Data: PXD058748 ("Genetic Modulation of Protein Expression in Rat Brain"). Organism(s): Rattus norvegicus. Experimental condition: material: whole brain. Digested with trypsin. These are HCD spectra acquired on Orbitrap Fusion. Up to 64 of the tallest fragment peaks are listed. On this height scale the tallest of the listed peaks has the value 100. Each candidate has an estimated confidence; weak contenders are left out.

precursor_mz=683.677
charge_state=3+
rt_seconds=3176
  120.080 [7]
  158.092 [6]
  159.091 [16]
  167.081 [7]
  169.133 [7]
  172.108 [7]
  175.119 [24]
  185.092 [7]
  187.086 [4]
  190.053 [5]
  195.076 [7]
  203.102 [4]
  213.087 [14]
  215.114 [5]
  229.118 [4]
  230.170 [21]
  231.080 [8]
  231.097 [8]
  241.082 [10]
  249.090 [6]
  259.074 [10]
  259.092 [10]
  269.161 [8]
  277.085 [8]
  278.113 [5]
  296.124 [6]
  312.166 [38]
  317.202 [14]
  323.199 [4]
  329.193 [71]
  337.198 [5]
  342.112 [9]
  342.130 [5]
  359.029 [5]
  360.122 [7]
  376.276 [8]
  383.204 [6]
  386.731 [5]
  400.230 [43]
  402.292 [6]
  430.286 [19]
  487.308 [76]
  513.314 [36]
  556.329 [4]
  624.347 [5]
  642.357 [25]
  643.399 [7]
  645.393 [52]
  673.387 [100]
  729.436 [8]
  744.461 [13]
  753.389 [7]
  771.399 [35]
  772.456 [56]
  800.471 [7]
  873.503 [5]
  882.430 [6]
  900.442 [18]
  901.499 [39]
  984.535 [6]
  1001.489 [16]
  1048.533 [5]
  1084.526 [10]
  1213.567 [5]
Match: (tmt)-SLGWVEM(ox)TEEELAPGR, 99%
Molecular formula: C86[13C]4H142N21[15N]O30S
Monoisotopic mass: 2048.0087 Da
Matched intensity: 86%
Protein match: Amyloid beta precursor protein binding family B member 1 (Apbb1, P46933)
Measured neutral mass: 2048.009 Da
Peak identities: {"158.092": "y1-NH3", "159.091": "W immonium", "175.119": "y1", "203.102": "internal TE-CO", "213.087": "internal TE-H2O", "215.114": "y2-NH3", "229.118": "internal VE", "230.170": "tag ion", "231.080": "internal M(ox)T-H2O", "231.097": "internal TE", "241.082": "internal EE-H2O", "249.090": "internal M(ox)T", "259.074": "internal EM(ox)-H2O", "259.092": "internal EE", "277.085": "internal EM(ox)", "312.166": "y3-NH3", "317.202": "b1", "329.193": "y3", "383.204": "y4-NH3", "400.230": "y4", "402.292": "a2", "430.286": "b2", "487.308": "b3", "513.314": "y5", "624.347": "y6-H2O", "642.357": "y6", "645.393": "a4", "673.387": "b4", "744.461": "a5", "753.389": "y7-H2O", "771.399": "y7", "772.456": "b5", "873.503": "a6", "882.430": "y8-H2O", "900.442": "y8", "901.499": "b6", "984.535": "b7-CH4SO", "1001.489": "y9", "1048.533": "b7", "1084.526": "y10-CH4SO", "1213.567": "y11-CH4SO"}